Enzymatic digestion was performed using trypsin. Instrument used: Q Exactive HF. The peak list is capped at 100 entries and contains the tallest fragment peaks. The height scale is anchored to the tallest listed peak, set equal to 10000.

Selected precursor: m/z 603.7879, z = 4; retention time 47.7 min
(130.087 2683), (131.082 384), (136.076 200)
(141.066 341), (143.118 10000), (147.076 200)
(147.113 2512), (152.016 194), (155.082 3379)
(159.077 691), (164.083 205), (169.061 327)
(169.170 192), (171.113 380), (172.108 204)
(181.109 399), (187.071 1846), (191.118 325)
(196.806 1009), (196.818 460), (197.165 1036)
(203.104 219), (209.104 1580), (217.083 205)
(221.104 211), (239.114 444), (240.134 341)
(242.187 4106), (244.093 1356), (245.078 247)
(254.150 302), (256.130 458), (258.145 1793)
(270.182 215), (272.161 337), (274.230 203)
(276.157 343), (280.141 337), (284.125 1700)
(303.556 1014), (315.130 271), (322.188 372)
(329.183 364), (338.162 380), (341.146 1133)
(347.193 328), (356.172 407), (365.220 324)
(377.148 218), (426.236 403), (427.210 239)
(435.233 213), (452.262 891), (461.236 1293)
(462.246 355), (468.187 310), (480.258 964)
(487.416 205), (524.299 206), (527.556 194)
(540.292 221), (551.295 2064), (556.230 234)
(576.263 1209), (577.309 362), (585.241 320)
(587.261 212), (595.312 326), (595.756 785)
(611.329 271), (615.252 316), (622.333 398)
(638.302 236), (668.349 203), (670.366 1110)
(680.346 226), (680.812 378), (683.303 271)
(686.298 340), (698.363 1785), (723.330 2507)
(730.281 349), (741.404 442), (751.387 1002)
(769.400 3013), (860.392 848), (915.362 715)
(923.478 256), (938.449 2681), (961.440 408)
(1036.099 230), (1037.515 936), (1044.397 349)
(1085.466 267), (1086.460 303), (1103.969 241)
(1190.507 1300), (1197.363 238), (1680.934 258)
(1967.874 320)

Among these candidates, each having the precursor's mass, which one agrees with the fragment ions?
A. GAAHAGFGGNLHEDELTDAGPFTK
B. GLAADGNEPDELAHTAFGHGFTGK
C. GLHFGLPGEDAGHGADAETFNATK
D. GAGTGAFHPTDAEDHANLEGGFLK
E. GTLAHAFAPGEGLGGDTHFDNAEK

It is E, GTLAHAFAPGEGLGGDTHFDNAEK.

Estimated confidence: 0.99
Labelled peaks: 147.113 = y1 +K, 276.157 = y2 +E, 347.193 = y3 +A, 461.236 = y4 +N, 576.263 = y5 +D, 723.330 = y6 +F, 860.392 = y7 +H, 961.440 = y8 +T, 1190.507 = y11 +GGD, 595.756 = y11^2, 680.812 = y13^2 +GL, 159.077 = b2 +GT, 272.161 = b3 +L, 480.258 = b5 +AH, 551.295 = b6 +A, 698.363 = b7 +F, 769.400 = b8 +A, 923.478 = b10 +PG, 462.246 = b10^2, 130.087 = y1-NH3, 258.145 = y2-H2O, 329.183 = y3-H2O, 141.066 = b2-H2O, 254.150 = b3-H2O, 680.346 = b7-H2O, 751.387 = b8-H2O, 131.082 = a2, 452.262 = a5, 670.366 = a7, 741.404 = a8, 244.093 = internal GEG, 280.141 = internal AHA, 284.125 = internal PGE, 315.130 = internal NAE, 322.188 = internal LAH, 341.146 = internal PGEG, 356.172 = internal HAF, 377.148 = internal FDN, 427.210 = internal AHAF